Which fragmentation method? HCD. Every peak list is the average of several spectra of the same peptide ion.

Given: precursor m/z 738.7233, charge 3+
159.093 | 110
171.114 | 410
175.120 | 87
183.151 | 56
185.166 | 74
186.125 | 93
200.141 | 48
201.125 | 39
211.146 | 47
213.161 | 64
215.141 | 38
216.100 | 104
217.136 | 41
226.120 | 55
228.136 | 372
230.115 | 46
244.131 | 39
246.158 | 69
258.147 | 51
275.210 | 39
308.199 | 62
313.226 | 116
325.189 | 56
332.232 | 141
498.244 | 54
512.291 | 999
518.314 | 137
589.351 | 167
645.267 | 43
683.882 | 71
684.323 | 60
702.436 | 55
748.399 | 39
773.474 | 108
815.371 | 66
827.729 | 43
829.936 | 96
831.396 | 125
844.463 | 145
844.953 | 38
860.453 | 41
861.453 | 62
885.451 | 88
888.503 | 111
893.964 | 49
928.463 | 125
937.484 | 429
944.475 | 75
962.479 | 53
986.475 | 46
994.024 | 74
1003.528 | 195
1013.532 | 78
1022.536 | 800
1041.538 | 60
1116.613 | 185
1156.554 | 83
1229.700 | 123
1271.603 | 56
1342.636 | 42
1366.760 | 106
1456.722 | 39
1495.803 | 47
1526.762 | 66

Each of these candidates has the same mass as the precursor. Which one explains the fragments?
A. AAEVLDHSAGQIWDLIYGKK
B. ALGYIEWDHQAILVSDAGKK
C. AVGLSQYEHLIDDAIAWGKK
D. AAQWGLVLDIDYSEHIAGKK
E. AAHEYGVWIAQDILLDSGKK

Result: C, AVGLSQYEHLIDDAIAWGKK. Number of matched b and y ions: 4 for A, 3 for B, 21 for C, 2 for D and 3 for E.

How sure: 99%
Ions assigned: immonium W 159.093, b2 171.114, internal GK 186.125, a3 200.141, internal LS 201.125, internal SQ 216.100, b3 228.136, internal GLS 258.147, y2 275.210, y3 332.232, y4 518.314, y5 589.351, y12^2 683.882, y6 702.436, y13^2 748.399, y7 773.474, y14^2 829.936, b8-NH3 831.396, y15-NH3^2 885.451, y8 888.503, y15^2 893.964, y16^2 937.484, y17^2 994.024, y9 1003.528, y18-H2O^2 1013.532, y18^2 1022.536, y10 1116.613, y11 1229.700, y12 1366.760, y13 1495.803